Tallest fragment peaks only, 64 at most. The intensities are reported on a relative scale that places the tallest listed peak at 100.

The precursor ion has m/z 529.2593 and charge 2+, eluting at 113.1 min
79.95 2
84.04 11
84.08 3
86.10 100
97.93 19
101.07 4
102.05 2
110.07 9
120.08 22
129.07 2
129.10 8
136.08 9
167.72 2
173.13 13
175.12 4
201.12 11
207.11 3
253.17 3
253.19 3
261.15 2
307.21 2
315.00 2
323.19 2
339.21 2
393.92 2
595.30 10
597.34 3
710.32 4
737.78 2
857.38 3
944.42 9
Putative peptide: ISFDSWFR
Match confidence: 0.99
Modifications: none
Elemental formula: C51H68N12O13
Calculated mass: 1056.5029 Da
Explained intensity: 65%
Bond coverage: 5 of 7
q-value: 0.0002
Source protein: GDP-fucose protein O-fucosyltransferase 1 (NEMVEDRAFT_v1g124761, A7SNE9)
Residues: 68-75
Organism: Nematostella vectensis
Neutral mass: 1056.504 Da
Annotated peaks:
86.10 → imm L/I
120.08 → imm F
173.13 → a2
175.12 → y1
201.12 → b2
595.30 → y4
710.32 → y5
857.38 → y6
944.42 → y7

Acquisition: The sample was prepared from Nematostella vectensis. Digestion was done with trypsin. Mass spectrometer Q Exactive, fragmentation HCD.